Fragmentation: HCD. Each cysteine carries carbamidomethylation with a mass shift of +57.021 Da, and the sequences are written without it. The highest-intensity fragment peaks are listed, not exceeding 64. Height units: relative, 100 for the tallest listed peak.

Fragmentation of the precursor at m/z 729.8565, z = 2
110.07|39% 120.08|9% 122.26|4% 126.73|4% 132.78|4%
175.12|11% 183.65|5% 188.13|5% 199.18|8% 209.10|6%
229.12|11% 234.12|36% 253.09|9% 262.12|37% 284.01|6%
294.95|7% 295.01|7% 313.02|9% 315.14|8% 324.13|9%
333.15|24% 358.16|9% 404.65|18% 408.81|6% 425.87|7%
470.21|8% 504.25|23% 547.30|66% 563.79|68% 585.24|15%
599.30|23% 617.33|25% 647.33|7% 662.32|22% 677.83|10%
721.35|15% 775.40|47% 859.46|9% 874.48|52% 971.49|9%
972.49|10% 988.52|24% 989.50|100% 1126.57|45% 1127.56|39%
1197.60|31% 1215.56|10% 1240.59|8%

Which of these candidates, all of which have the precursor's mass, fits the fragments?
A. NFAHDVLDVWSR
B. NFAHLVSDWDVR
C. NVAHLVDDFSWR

Answer: A
The matched b and y ions number 14 for A, 9 for B and 1 for C.

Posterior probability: 99%
Peak identities:
m/z 110.07: immonium H
m/z 120.08: immonium F
m/z 175.12: y1
m/z 209.10: int AH
m/z 229.12: int LD
m/z 234.12: a2
m/z 253.09: int HD
m/z 262.12: b2
m/z 315.14: b3-H2O
m/z 324.13: int AHD
m/z 333.15: b3
m/z 470.21: b4
m/z 547.30: y4
m/z 563.79: y9²⁺
m/z 585.24: b5
m/z 599.30: y10²⁺
m/z 662.32: y5
m/z 721.35: precursor-NH3²⁺
m/z 775.40: y6
m/z 874.48: y7
m/z 971.49: y8-H2O
m/z 972.49: y8-NH3
m/z 989.50: y8
m/z 1126.57: y9
m/z 1197.60: y10